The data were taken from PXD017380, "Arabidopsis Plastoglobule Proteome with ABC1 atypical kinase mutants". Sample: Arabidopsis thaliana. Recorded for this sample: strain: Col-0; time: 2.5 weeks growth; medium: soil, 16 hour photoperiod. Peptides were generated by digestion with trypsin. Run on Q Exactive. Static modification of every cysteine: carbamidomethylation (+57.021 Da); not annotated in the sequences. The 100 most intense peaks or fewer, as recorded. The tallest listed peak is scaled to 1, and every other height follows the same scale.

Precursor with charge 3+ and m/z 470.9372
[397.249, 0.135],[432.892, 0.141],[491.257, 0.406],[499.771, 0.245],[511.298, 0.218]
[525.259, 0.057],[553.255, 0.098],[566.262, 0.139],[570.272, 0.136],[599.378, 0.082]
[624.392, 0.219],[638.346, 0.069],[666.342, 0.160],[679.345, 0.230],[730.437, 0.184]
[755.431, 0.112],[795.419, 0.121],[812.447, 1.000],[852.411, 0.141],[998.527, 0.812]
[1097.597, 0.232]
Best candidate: LTVVWGMINHLK (0.99)
Chemical formula: C66H107N17O15S
Monoisotopic mass: 1409.7853 Da
Precursor mass error: +3.1 ppm
Intensity explained: 71%
Bond coverage: 7 of 11
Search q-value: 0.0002
Precursor neutral mass: 1409.790 Da
Order not fixed by the main ion series: L1-V3, H10-K12
Peaks accounted for: y3 at 397.249 | y4 at 511.298 | y5 at 624.392 | y6 at 755.431 | y7 at 812.447 | y8 at 998.527 | y8²⁺ at 499.771 | y9 at 1097.597 | y7-NH3 at 795.419 | y8-NH3²⁺ at 491.257